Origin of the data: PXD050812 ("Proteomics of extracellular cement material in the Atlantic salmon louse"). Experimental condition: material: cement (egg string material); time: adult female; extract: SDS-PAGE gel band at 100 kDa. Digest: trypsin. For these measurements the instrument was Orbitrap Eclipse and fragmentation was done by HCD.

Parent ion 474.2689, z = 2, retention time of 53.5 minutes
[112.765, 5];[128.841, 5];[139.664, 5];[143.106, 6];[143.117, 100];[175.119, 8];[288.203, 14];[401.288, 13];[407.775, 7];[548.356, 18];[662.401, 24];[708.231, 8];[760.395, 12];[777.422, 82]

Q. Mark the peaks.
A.
y(1) 175.119
y(2) 288.203
y(3) 401.288
y(4) 548.356
y(5) 662.401

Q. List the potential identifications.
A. DGLNFILR [confident, 99%]

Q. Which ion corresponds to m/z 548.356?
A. m/z 548.356 is due to y(4), that is, the last 4 residues (FILR), charge 1+.

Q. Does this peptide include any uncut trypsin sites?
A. None were missed.

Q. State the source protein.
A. (salmon louse) hypothetical protein (LSAA_463, A0A7R8H0F7), residues 395 to 402.